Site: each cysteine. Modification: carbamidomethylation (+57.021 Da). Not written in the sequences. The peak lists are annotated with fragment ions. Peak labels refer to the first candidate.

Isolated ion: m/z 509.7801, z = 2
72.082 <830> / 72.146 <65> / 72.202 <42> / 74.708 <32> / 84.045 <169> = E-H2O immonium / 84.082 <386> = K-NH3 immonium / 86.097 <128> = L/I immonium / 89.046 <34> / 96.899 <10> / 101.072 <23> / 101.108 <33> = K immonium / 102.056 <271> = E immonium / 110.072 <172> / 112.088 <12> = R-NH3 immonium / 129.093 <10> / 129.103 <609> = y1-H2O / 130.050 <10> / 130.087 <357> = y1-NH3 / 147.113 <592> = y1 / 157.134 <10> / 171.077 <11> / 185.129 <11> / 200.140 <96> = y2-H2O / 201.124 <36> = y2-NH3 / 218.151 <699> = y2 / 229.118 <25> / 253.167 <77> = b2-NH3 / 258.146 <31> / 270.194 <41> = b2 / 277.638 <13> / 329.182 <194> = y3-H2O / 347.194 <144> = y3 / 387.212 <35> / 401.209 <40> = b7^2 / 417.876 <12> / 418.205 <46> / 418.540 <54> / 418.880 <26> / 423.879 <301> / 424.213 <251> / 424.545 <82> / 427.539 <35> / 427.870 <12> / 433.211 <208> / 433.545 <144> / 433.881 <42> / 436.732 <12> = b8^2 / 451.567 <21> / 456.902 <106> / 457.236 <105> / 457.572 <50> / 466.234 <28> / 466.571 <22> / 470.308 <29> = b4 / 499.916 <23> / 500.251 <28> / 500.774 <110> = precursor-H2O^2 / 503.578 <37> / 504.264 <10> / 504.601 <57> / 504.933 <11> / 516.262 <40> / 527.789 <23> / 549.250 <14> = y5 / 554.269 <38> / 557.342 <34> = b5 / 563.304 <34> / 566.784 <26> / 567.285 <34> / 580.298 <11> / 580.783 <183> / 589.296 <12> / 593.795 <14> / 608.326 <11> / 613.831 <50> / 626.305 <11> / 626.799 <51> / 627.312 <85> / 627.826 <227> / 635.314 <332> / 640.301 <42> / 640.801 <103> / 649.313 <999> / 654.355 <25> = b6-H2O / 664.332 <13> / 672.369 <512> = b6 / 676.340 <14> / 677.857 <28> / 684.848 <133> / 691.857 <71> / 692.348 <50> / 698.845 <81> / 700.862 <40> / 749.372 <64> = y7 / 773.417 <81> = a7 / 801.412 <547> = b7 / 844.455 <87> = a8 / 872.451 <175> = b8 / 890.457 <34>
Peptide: IRSLSDEAK
Posterior probability: 99%
Molecular formula: C42H75N13O16; Calculated mass: 1017.5455 Da; Share of listed intensity explained: 49%

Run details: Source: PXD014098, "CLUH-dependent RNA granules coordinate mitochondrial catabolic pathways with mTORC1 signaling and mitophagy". The biological material was derived from Mus musculus. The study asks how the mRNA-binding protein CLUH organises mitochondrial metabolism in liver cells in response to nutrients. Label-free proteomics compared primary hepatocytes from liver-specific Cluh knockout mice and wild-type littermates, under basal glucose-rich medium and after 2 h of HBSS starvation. Conditions of this sample: material: primary hepatocytes; genotype: liver-specific Cluh knockout. Proteins were subjected to digestion with trypsin. Instrument: Q Exactive (fragmentation by HCD).